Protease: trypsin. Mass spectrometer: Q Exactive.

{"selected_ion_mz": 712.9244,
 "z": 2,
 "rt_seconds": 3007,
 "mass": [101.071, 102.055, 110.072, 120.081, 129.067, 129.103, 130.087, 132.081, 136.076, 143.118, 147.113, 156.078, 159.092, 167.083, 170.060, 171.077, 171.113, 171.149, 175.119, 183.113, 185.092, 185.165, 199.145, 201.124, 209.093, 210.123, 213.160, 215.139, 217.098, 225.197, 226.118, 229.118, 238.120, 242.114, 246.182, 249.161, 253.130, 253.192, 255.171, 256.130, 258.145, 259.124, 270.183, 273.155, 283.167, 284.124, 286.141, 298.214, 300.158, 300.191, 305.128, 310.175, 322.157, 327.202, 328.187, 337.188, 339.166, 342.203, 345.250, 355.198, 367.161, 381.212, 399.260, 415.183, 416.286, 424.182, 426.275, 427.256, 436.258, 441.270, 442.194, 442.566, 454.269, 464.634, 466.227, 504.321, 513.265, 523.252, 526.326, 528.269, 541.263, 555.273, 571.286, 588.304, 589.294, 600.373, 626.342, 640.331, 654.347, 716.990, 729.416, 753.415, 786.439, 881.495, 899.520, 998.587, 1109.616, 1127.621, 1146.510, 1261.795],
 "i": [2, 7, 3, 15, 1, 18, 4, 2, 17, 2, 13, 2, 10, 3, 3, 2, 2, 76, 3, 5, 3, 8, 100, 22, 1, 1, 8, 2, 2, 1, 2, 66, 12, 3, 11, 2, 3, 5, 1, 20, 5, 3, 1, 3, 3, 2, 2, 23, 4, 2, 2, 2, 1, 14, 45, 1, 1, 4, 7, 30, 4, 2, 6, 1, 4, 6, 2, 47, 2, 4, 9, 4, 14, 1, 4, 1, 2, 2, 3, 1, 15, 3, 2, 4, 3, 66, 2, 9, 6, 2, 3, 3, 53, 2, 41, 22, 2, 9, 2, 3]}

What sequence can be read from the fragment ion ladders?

The 2+ precursor at m/z 712.9244 corresponds to a neutral mass of 1423.834 Da.

y series, reading in from the C-terminus, initial value water plus a proton (19.018):
y1 147.113: +128.095 = K
y2 246.182: +99.069 = V
y3 345.250: +99.068 = V
y4 416.286: +71.036 = A
y6 600.373: +184.087 = a mass that would fit P + S
y7 729.416: +129.043 = E
y8 786.439: +57.023 = G
y9 899.520: +113.081 = L/I
y10 998.587: +99.067 = V
y11 1127.621: +129.034 = E
MH+ minus the last y ion: 297.22 = a gap that this step does not resolve

b series read N-terminus first; origin at a proton (1.007):
b2 199.145: +198.138 = tentatively V + V
b3 298.214: +99.069 = V
b4 427.256: +129.042 = E
b5 526.326: +99.070 = V

So far the sequence reads (198.138 Da)VEVLGE(184.087 Da)AVVK, with masses in place of the unread parts. L stands for leucine or isoleucine, which have the same mass.

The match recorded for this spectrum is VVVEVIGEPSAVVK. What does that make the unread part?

- VV: calculated 198.137, observed 198.138
- PS: calculated 184.085, observed 184.087
Calculated mass 1423.829 Da; observed 1423.834 Da.

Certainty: very high
Fragment ions:
y1	147.11
y2	246.18
y3	345.25
y4	416.29
y6	600.37
y7	729.42
y8	786.44
y9	899.52
y10	998.59
y11	1127.62
b2	199.15
b3	298.21
b4	427.26
b5	526.33
y1-H2O	129.10
y1-NH3	130.09
y4-NH3	399.26
y11-H2O	1109.62
a2	171.15
int IG-CO	143.12
int PS-H2O	167.08
int IG	171.11
int PS	185.09
int VI-CO	185.17
int VE-CO	201.12
int VI	213.16
int VE	229.12
int PSA-H2O	238.12
int PSA	256.13
int SAV	258.15
int VIG	270.18
int GEP	284.12
int IGE	300.16
int VVE-H2O	310.18
int VVE	328.19
int EVI	342.20
int PSAV	355.20
int VEVI	441.27
int PSAVV	454.27
imm(E)	102.06